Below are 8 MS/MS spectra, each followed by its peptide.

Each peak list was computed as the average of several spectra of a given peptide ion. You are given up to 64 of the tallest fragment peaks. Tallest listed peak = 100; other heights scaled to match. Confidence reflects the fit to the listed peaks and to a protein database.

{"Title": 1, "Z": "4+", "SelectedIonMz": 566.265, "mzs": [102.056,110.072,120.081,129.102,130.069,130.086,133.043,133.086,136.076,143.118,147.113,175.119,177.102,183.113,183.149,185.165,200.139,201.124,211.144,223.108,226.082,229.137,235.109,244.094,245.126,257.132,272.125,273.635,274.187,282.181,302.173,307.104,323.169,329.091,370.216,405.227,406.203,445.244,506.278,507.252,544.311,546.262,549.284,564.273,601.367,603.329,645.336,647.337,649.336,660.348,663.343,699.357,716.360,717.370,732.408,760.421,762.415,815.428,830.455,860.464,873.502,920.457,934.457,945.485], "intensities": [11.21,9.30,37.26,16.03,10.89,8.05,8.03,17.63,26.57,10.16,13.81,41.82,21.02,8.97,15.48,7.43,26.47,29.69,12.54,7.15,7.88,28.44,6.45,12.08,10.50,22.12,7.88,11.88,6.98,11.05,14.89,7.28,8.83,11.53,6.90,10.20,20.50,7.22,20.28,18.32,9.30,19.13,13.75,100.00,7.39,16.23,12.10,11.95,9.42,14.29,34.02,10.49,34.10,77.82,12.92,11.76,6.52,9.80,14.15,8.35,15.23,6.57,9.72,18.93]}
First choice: EGC(+57.02)SLEDAVENIDIGGPTMVR, 0.90
Share of listed intensity explained: 27%; Protein: Bifunctional purine biosynthesis protein PurH (purH, P15639)
Fragment annotation: 717.37 (y7) | 175.12 (y1) | 506.28 (y4) | 945.49 (y9) | 603.33 (y5) | 302.17 (y5^2) | 660.35 (y6) | 830.46 (y8) | 329.09 (b3-H2O) | 102.06 (a1) | 245.13 (y4-NH3^2) | 699.36 (y7-H2O) | 405.23 (y3) | 133.04 (imm. C(cam)) | 274.19 (y2)

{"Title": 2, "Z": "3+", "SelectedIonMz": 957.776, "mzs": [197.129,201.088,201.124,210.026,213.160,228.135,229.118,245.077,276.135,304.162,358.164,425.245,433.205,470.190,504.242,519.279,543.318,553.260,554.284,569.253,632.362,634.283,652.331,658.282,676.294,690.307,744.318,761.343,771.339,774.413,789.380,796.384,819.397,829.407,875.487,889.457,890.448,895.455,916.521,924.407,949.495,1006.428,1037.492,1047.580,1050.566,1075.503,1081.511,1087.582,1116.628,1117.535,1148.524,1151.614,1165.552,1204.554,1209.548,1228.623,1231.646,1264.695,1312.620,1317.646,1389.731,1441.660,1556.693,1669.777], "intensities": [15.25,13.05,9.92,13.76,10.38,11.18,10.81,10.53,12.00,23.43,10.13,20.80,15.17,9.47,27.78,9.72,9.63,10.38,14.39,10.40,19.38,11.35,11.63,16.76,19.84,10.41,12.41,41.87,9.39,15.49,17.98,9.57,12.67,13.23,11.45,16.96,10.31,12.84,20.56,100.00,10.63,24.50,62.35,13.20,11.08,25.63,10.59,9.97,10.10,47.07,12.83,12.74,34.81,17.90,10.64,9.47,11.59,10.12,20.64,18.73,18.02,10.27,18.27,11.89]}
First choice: EAFEQALGC(+57.02)PVLDEFQLYQEAEER, 0.99
Share of listed intensity explained: 54%; Protein: 2-oxoadipate dioxygenase/decarboxylase (ydcJ, P76097)
Fragment annotation: 924.41 (y7) | 1037.49 (y8) | 761.34 (y6) | 1165.55 (y9) | 504.24 (y4) | 1006.43 (b9) | 304.16 (y2) | 425.25 (int PVLD) | 1312.62 (y10) | 676.29 (b6) | 1556.69 (y12) | 789.38 (b7) | 658.28 (b6-H2O) | 197.13 (int PV) | 433.21 (y3) | 554.28 (int PVLDE) | 201.09 (b2) | 1148.52 (y9-NH3) | 744.32 (y6-NH3) | 276.14 (int FQ) | 1669.78 (y13) | 229.12 (int LD) | 245.08 (int DE) | 213.16 (int VL) | 1441.66 (y11) | 358.16 (int LDE) | 201.12 (int LD-CO)

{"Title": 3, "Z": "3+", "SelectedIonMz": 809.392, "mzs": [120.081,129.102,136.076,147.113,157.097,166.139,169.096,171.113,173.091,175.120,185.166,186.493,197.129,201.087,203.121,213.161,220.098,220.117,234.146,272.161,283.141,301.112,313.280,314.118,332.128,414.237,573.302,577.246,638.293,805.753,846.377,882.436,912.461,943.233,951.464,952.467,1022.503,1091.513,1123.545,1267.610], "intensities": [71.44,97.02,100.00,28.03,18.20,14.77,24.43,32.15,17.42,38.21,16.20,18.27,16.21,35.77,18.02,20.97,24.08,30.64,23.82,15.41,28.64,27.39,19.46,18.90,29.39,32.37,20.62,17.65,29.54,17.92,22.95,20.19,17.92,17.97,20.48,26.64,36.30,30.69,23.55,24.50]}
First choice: EAM(+15.99)VASDAALLASGTAALEC(+57.02)MLSK, 0.90
Share of listed intensity explained: 31%
Fragment annotation: 129.10 (y1-H2O) | 1022.50 (y9) | 201.09 (b2) | 638.29 (y5) | 147.11 (y1) | 1267.61 (y12) | 234.15 (y2) | 1123.55 (y10) | 951.46 (y8) | 173.09 (a2) | 272.16 (int LAS)

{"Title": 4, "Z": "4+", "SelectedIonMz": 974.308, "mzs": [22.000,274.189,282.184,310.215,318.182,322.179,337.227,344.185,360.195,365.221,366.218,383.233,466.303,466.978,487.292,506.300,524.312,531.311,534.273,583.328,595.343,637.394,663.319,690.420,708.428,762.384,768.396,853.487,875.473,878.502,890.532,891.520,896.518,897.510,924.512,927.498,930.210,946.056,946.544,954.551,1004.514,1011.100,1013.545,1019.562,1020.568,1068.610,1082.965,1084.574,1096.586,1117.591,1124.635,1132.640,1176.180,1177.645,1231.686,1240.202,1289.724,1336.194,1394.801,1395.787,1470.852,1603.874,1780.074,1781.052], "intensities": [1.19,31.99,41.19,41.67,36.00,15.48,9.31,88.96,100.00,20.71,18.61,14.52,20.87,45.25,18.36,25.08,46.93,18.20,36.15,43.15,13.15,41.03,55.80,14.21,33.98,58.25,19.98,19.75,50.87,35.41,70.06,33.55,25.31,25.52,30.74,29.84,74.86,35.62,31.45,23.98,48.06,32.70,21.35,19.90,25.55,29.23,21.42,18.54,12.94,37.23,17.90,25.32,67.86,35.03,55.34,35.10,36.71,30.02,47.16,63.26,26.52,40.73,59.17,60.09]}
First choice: ELPLAIASTPIPLVQSQDIQPLVEVEKEVILAALEK, 0.90
Share of listed intensity explained: 48%
Fragment annotation: 930.21 (y25^3) | 890.53 (y16^2) | 1176.18 (y21^2) | 1781.05 (y16 iso1) | 1780.07 (y16) | 1231.69 (y22-NH3^2) | 1394.80 (y25^2) | 524.31 (b5) | 310.22 (int PLV) | 282.18 (int PLA) | 637.39 (b6) | 1289.72 (y23^2) | 946.06 (y17-NH3^2) | 878.50 (b9-H2O) | 1240.20 (y22^2) | 708.43 (b7) | 1011.10 (y18^2) | 946.54 (y17-NH3^2 iso1) | 1068.61 (y19^2) | 1470.85 (y13) | 897.51 (b9 iso1) | 1132.64 (y20^2) | 896.52 (b9) | 506.30 (b5-H2O) | 954.55 (y17^2) | 466.30 (int PLAIA) | 531.31 (y5) | 322.18 (b3-H2O) | 690.42 (b7-H2O)

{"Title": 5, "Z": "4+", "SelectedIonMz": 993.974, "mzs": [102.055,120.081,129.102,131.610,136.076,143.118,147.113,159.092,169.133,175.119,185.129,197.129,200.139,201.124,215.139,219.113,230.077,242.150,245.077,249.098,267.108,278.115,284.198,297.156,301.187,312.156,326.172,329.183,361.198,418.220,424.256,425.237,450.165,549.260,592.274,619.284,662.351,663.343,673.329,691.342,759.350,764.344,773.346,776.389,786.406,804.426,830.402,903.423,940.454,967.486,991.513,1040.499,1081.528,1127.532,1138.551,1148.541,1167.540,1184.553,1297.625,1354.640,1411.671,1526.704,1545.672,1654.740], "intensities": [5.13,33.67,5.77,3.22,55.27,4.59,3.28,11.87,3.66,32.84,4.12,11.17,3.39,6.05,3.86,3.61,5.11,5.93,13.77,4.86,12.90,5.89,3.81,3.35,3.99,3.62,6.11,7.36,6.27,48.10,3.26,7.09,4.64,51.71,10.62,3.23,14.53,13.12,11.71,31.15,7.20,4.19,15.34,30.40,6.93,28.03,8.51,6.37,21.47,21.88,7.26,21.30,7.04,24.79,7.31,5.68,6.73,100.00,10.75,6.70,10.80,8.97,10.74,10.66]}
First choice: EHPDLVLYN(+0.98)GYDEIFASGLLAGADGGIGSTYNIMGWR, 0.99
Share of listed intensity explained: 78%; Protein: N-acetylneuraminate lyase (nanA, P0A6L4)
Fragment annotation: 1184.55 (y10) | 136.08 (imm. Y) | 549.26 (y4) | 418.22 (y3) | 120.08 (imm. F) | 175.12 (y1) | 691.34 (b6) | 776.39 (y6) | 804.43 (b7) | 1127.53 (y9) | 967.49 (b8) | 1040.50 (y8) | 662.35 (y5) | 245.08 (int DE) | 663.34 (a6) | 267.11 (b2) | 159.09 (imm. W) | 673.33 (b6-H2O) | 1411.67 (y13) | 1297.63 (y11) | 592.27 (b5) | 1526.70 (y14) | 329.18 (int ASGL) | 425.24 (int PDLV) | 786.41 (b7-H2O) | 361.20 (y2) | 326.17 (int PDL) | 242.15 (int LAG) | 278.12 (int YN) | 102.06 (a1) | 230.08 (int DGG) | 249.10 (b2-H2O) | 185.13 (int LA) | 284.20 (int GLL) | 219.11 (int FA)

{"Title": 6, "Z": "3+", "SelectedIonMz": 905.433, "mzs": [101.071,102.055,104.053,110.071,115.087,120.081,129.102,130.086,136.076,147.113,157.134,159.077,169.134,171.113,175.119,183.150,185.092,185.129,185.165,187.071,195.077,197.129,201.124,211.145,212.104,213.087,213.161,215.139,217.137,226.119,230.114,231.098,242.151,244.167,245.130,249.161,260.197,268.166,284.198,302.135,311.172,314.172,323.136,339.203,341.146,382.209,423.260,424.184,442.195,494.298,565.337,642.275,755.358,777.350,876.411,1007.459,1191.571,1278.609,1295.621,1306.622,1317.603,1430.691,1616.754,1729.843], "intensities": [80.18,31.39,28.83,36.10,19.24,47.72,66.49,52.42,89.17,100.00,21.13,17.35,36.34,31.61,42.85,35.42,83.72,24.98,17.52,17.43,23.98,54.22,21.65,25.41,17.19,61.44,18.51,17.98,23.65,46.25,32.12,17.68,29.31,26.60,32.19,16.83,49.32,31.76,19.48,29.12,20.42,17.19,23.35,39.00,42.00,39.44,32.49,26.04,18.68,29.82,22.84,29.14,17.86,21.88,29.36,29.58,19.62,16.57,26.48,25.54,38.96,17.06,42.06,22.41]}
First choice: DPQTEAIVMIGEIGGSAEEEAAAYIK with a sodium ion in place of a proton (+21.982 Da); the site is not settled, 0.99
Protein: Succinate--CoA ligase [ADP-forming] subunit alpha (sucD, P0AGE9)
Fragment annotation: 147.11 (y1) | 136.08 (imm. Y) | 185.09 (a2) | 101.07 (imm. Q) | 129.10 (y1-H2O) | 213.09 (b2) | 130.09 (y1-NH3) | 260.20 (y2) | 226.12 (int PQ) | 1616.75 (y16) | 341.15 (b3) | 1317.60 (y13) | 423.26 (y3) | 245.13 (int MI) | 230.11 (int QT) | 171.11 (int IG) | 102.06 (imm. E) | 494.30 (y4) | 642.28 (b6) | 302.14 (int TEA) | 104.05 (imm. M) | 424.18 (b4-H2O) | 185.13 (int AI) | 195.08 (b2-H2O) | 217.14 (int MI-CO) | 323.14 (b3-H2O) | 565.34 (y5) | 1729.84 (y17) | 157.13 (int AI-CO) | 284.20 (int AIV) | 442.20 (b4) | 213.16 (int IV) | 755.36 (b7) | 231.10 (int TE) | 185.17 (int IV-CO) | 187.07 (int GE) | 159.08 (int SA) | 212.10 (int QT-H2O) | 314.17 (int EAI) | 1430.69 (y14)

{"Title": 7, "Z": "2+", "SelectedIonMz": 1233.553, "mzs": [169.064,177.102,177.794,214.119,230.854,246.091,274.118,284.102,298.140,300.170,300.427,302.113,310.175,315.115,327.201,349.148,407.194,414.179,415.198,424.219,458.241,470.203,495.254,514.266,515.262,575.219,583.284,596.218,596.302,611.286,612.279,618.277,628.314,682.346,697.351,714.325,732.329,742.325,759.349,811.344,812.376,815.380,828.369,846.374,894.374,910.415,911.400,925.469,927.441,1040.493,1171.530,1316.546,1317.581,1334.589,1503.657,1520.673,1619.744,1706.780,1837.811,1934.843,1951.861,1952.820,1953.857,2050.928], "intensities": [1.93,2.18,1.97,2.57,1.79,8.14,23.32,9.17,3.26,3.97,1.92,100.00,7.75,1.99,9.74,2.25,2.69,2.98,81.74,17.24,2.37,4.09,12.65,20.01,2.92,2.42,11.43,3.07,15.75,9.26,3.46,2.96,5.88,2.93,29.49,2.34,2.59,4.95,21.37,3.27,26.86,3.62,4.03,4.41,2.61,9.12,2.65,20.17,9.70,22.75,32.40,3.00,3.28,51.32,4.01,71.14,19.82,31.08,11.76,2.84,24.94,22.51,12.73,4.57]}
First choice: DWLVN(+0.98)MSVWYMDIDTTANYK, 0.99
Share of listed intensity explained: 81%; Protein: Outer membrane protein W (ompW, P0A915)
Fragment annotation: 302.11 (b2) | 415.20 (b3) | 1520.67 (y12) | 1334.59 (y11) | 1171.53 (y10) | 1706.78 (y14) | 697.35 (y6) | 812.38 (y7) | 274.12 (a2) | 1040.49 (y9) | 1952.82 (y16) | 925.47 (y8) | 514.27 (b4) | 1619.74 (y13) | 424.22 (y3) | 596.30 (y5) | 1953.86 (b16-H2O) | 495.25 (y4) | 1837.81 (y15) | 611.29 (b5-H2O) | 284.10 (b2-H2O) | 910.42 (y15-H2O^2) | 310.18 (y2) | 742.33 (b6-H2O) | 1503.66 (y12-NH3) | 300.17 (int WL) | 612.28 (b5-H2O iso1) | 1317.58 (y11-NH3) | 596.22 (int WYMD) | 515.26 (b4 iso1) | 1934.84 (y16-H2O) | 407.19 (y3-NH3) | 349.15 (int ANY)

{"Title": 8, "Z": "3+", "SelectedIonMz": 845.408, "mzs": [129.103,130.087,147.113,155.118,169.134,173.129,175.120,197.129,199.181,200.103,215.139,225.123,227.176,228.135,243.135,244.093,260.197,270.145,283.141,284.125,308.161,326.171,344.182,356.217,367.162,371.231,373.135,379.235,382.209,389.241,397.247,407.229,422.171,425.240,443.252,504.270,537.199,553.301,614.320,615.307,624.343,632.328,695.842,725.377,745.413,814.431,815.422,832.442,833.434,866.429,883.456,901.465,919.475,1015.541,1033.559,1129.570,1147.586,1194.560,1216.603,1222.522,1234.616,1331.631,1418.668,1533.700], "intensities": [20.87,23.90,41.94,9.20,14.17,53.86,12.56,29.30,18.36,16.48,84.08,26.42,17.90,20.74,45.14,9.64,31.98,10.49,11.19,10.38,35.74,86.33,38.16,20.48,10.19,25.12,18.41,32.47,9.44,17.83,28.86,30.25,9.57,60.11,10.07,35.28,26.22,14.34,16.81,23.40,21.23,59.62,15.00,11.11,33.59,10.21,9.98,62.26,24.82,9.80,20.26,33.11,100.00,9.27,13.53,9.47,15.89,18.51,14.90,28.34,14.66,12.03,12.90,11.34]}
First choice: E(-18.01)LTVQATTGTNSDSDLSSIQDEIK, 0.99
Share of listed intensity explained: 76%
Fragment annotation: 919.48 (y8) | 326.17 (b3) | 215.14 (int LT) | 832.44 (y7) | 425.24 (b4) | 632.33 (y5) | 243.14 (int EI) | 147.11 (y1) | 308.16 (b3-H2O) | 504.27 (y4) | 745.41 (y6) | 901.47 (y8-H2O) | 260.20 (y2) | 407.23 (b4-H2O) | 197.13 (a2) | 397.25 (a4) | 225.12 (b2) | 371.23 (y3-H2O) | 833.43 (y7 iso1) | 130.09 (y1-NH3) | 615.31 (y5-NH3) | 624.34 (b6) | 129.10 (y1-H2O) | 228.14 (int VQ) | 883.46 (b9) | 373.14 (int QDE) | 389.24 (y3) | 614.32 (y5-H2O) | 200.10 (int QA) | 1147.59 (y10) | 1216.60 (y11-H2O) | 1234.62 (y11) | 553.30 (b5) | 1418.67 (y13-H2O) | 1331.63 (y12-H2O) | 1533.70 (y14-NH3) | 725.38 (b7) | 814.43 (y7-H2O) | 815.42 (y7-NH3) | 866.43 (b9-NH3) | 244.09 (int QD) | 1129.57 (y10-H2O) | 1015.54 (y9-NH3)

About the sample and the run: Sample organism: Escherichia coli. Fragmentation method: HCD.